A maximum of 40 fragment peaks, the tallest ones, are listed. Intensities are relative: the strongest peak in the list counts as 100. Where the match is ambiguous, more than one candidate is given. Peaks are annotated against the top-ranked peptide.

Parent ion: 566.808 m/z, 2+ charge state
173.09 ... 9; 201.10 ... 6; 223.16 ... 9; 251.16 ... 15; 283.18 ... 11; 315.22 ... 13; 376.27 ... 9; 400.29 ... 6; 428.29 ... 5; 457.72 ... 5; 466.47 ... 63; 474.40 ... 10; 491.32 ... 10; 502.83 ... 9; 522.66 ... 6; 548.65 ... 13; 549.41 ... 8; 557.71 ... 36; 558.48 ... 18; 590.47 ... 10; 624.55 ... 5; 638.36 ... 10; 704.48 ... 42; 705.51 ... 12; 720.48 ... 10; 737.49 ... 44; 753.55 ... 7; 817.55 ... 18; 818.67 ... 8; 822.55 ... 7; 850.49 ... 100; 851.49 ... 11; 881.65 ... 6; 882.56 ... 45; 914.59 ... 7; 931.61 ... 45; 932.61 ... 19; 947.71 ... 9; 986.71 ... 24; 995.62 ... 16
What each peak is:
m/z 223.16: a2
m/z 251.16: b2
m/z 283.18: y2
m/z 491.32: b4-H2O
m/z 557.71: prec-H2O(2+)
m/z 624.55: y5
m/z 638.36: b5
m/z 737.49: b6
m/z 753.55: y6
m/z 822.55: a7
m/z 850.49: b7
m/z 851.49: b7 M+1
m/z 882.56: y7
m/z 986.71: b8
m/z 995.62: y8
Matches:
* HIEEEVIK[+8.0142]Q (confidence 99%)
Mods: a heavy SILAC label on K8
Molecular formula: C43[13C]6H81N11[15N]2O17
Calculated monoisotopic mass: 1131.6015 Da
Explained intensity: 49%
Bond coverage: 8 of 8
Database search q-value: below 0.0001
Protein: Septation ring formation regulator EzrA (ezrA, A6QHQ1)
Taxon: Staphylococcus aureus
Neutral mass: 1131.601 Da
Order not shown by the fragments: none

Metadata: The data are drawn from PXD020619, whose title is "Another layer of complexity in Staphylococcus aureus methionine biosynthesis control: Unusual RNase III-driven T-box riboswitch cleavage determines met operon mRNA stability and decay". Species: Staphylococcus aureus subsp. aureus str. Newman. Conditions of this sample: strain: Newman; material: cells; medium: chemically defined medium without methionine; treatment: methionine addition after methionine deprivation; dose: 10 mM methionine. The sample was digested using trypsin. Fragment m/z values are accurate only to about 0.5.